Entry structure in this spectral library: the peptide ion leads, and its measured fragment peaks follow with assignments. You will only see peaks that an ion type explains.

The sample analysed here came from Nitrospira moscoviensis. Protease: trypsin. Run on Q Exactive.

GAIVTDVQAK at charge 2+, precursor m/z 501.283
72.081 205 immonium V
84.045 28 immonium Q-NH3
84.081 56 immonium K-NH3
86.097 999 immonium L/I
101.071 72 a2
129.065 39 b2
129.102 161 y1-H2O
130.086 31 y1-NH3
147.112 41 y1
157.133 326 int. AI-CO
185.127 67 int. AI
201.123 36 y2-NH3
218.149 40 y2
228.133 30 int. VQ
242.149 112 b3
316.149 41 int. VTD
328.197 34 y3-H2O
329.183 39 y3-NH3
346.208 41 y3
445.275 64 y4
661.347 118 y6
760.416 81 y7
Confidence: high, 99%

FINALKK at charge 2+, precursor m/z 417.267
84.082 141 immonium K-NH3
86.097 668 immonium L/I
101.108 13 immonium K
120.081 999 immonium F
129.103 357 y1-H2O
130.087 55 y1-NH3
147.113 94 y1
158.093 32 int. NA-CO
186.088 112 int. NA
228.135 22 int. IN
233.165 533 a2
242.186 78 int. LK
257.198 36 y2-H2O
261.160 62 b2
275.208 141 y2
299.172 172 int. INA
375.203 24 b3
388.292 41 y3
459.330 42 y4
556.346 28 y5-NH3
573.373 178 y5
686.457 36 y6
Confidence: high, 99%

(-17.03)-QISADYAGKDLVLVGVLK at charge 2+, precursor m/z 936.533
129.066 106 int. AG
129.103 999 y1-H2O
130.087 284 y1-NH3
136.076 364 immonium Y
147.113 526 y1
159.076 139 int. SA
186.124 103 int. GK
197.129 114 a2
242.186 108 y2-H2O
260.197 480 y2
274.104 596 int. SAD
312.156 320 b3
365.182 189 b4-H2O
383.195 153 b4
416.287 353 y4
498.221 606 b5
515.359 182 y5
628.443 143 y6
661.287 117 b6
955.623 106 y9
1140.738 184 y11
1145.546 103 b11
1211.778 136 y12
1244.626 109 b12
Confidence: high, 99%

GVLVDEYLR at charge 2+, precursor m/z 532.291
86.097 999 immonium L/I
112.087 16 immonium R-NH3
129.102 628 a2
136.075 59 immonium Y
157.096 290 b2
158.090 28 y1-NH3
175.118 169 y1
185.164 315 int. VL-CO
213.159 75 int. VL
215.102 17 int. VD
245.075 38 int. DE
270.180 228 b3
271.176 57 y2-NH3
277.154 14 int. YL
288.202 26 y2
328.186 18 int. LVD
344.142 21 int. VDE
408.138 51 int. DEY
434.236 33 y3-NH3
451.264 108 y3
521.223 13 int. DEYL
523.283 13 prec-H2O++
562.297 21 y4-H2O
580.306 245 y4
678.305 17 y5-NH3
695.332 537 y5
794.400 334 y6
907.484 189 y7
Confidence: high, 99%

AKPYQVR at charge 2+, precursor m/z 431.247
70.066 797 immonium P
72.081 495 immonium V
84.081 606 immonium K-NH3
158.092 96 y1-NH3
175.118 448 y1
200.138 718 b2
331.683 345 y5++
389.180 125 int. PYQ
402.241 131 y3
565.306 250 y4
662.358 999 y5
Confidence: fairly high, 95%